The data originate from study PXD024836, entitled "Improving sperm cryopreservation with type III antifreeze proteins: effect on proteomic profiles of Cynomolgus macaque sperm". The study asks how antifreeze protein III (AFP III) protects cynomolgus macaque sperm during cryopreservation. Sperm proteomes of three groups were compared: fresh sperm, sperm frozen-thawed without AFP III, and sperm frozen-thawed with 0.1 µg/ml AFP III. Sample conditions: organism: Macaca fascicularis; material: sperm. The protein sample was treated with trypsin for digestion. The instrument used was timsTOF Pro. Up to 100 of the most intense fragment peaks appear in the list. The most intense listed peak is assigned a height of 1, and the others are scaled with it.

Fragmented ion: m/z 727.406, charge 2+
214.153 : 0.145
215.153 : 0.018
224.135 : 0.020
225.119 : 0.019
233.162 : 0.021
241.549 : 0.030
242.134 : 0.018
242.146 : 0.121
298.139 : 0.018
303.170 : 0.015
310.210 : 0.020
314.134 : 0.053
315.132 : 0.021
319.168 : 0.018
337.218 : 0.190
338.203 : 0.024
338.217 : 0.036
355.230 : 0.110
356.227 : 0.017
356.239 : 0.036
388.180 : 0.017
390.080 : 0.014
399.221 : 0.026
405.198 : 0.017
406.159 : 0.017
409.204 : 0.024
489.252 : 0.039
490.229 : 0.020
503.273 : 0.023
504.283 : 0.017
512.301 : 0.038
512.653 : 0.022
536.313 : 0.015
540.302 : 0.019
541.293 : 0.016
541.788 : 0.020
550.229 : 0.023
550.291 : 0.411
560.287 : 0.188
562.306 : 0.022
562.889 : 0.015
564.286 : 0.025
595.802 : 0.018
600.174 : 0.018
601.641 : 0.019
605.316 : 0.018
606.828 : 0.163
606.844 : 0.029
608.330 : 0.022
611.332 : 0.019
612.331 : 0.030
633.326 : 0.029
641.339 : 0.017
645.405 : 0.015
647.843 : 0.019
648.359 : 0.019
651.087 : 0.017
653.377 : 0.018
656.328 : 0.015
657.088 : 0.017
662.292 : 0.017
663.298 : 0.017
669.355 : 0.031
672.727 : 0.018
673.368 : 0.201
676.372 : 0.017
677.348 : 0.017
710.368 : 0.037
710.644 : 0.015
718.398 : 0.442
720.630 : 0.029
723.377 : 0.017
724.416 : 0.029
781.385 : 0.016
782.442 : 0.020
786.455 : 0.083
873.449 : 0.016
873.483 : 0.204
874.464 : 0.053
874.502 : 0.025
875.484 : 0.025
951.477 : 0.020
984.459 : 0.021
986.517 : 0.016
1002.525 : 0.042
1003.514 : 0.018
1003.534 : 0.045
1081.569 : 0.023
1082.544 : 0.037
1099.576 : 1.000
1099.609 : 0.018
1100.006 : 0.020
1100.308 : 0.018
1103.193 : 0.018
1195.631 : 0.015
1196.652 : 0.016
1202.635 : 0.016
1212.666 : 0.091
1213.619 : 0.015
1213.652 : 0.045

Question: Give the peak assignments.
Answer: 214.153: a2, 224.135: b2-H2O, 225.119: b2-NH3, 242.146: b2, 303.170: y2, 314.134: int(PES), 337.218: b3-H2O, 338.203: b3-NH3, 355.230: b3, 489.252: y3, 550.291: y9++, 560.287: y4, 606.828: y10++, 611.332: int(PESLLA), 673.368: y5, 718.398: p-H2O++, 786.455: y6, 873.483: y7, 1002.525: y8, 1003.534: y8 iso1, 1081.569: y9-H2O, 1082.544: y9-NH3, 1099.576: y9, 1195.631: y10-NH3, 1212.666: y10

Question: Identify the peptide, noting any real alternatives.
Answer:
1. QIIPESLLAWQR - 99%

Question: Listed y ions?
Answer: y2, y3, y4, y5, y6, y7, y8, y9 and y10.

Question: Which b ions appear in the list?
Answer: b2 and b3.